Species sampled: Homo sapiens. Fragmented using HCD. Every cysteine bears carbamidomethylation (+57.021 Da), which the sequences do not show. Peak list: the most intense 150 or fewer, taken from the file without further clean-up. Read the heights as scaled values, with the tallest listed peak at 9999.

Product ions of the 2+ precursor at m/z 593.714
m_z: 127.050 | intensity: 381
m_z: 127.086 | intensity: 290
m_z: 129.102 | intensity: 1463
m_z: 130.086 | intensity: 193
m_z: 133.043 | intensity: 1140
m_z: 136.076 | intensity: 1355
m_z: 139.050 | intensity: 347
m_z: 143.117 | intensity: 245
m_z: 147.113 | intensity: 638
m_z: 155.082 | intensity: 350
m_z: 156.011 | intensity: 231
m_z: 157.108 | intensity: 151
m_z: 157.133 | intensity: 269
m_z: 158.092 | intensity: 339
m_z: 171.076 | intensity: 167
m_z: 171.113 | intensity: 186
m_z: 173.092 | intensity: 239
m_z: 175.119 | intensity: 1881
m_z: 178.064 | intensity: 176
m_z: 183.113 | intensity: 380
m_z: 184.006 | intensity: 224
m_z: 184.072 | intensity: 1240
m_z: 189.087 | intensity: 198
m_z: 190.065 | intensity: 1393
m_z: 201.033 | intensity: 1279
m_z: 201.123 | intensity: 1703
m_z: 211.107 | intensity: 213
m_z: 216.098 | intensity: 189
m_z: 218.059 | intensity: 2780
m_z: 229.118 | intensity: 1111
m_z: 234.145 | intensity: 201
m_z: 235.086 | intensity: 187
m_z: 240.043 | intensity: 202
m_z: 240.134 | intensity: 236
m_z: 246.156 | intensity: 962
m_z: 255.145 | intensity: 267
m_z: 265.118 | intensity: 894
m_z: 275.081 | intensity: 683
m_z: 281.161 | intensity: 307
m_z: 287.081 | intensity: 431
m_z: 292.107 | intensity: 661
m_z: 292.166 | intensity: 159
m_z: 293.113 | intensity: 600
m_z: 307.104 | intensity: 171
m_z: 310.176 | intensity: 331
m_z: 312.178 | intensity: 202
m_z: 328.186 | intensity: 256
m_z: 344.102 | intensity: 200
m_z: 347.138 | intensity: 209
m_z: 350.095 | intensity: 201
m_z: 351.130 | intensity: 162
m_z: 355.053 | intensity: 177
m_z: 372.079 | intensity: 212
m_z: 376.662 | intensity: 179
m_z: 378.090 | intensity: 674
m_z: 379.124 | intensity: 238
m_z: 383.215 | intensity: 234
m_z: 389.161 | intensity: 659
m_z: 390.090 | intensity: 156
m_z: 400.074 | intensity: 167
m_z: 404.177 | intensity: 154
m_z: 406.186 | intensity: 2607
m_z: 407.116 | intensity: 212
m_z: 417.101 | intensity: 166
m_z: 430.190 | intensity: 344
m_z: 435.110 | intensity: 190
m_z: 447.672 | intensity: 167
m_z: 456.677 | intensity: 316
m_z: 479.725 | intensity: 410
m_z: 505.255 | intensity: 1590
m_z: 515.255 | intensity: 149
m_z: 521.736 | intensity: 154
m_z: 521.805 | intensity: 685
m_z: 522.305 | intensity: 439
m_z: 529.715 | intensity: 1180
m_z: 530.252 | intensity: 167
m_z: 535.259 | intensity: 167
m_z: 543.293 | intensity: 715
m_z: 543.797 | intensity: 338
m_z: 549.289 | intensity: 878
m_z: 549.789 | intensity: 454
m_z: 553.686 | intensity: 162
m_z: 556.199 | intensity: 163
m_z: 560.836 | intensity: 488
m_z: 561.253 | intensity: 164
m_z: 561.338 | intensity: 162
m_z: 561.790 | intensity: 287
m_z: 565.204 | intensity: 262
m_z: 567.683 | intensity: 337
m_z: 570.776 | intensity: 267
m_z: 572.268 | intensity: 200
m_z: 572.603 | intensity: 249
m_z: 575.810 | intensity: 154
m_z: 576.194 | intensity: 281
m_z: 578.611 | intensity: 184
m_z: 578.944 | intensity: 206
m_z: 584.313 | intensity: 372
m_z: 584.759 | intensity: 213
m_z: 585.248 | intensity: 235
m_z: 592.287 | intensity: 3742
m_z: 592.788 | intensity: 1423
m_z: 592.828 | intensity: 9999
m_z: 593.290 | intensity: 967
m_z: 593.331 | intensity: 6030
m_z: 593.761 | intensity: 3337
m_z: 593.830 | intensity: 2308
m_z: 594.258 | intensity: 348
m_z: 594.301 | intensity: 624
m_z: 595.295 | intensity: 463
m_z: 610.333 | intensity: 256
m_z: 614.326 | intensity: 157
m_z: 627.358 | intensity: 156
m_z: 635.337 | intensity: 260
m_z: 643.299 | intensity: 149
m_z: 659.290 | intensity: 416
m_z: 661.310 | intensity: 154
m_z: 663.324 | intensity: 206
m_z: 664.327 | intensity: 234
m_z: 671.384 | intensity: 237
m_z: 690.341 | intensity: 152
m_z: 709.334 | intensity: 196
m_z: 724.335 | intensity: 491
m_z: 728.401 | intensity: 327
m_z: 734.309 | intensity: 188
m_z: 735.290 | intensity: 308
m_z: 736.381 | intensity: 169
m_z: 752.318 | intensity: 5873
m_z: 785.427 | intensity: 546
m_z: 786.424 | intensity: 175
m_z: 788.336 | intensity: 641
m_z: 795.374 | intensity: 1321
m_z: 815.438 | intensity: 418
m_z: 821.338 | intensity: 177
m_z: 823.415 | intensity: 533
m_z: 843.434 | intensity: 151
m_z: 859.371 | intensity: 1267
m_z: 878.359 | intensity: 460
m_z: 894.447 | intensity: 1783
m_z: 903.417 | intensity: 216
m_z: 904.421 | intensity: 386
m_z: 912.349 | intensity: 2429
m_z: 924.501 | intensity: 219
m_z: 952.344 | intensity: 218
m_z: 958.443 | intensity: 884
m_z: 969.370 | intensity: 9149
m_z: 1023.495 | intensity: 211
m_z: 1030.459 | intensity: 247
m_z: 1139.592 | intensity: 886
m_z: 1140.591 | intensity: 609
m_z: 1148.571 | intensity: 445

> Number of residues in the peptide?
Its length is 10 residues.

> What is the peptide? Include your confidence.
GCGCCSVCAR
Match confidence: 0.99

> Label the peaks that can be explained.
[(175.119, "y_1"), (246.156, "y_2"), (406.186, "y_3"), (505.255, "y_4"), (752.318, "y_6"), (376.662, "y_6++"), (912.349, "y_7"), (456.677, "y_7++"), (969.370, "y_8"), (565.204, "y_9++"), (218.059, "b_2"), (275.081, "b_3"), (435.110, "b_4"), (157.108, "y_1-H2O"), (158.092, "y_1-NH3"), (389.161, "y_3-NH3"), (734.309, "y_6-H2O"), (735.290, "y_6-NH3"), (447.672, "y_7-H2O++"), (952.344, "y_8-NH3"), (556.199, "y_9-H2O++"), (417.101, "b_4-H2O"), (190.065, "a_2"), (407.116, "a_4"), (347.138, "int(CSV)"), (378.090, "int(CGC)"), (133.043, "imm(C(cam))")]

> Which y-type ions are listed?
y1, y2, y3, y4, y6, y7, y8 and y9.

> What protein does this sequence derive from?
Insulin-like growth factor-binding protein 2 (IGFBP2, P18065), residues 83 to 92.

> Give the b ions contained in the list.
b2, b3 and b4.

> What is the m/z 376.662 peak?
The ion y_6++ accounts for m/z 376.662: the last 6 residues (CSVCAR), charge 2+.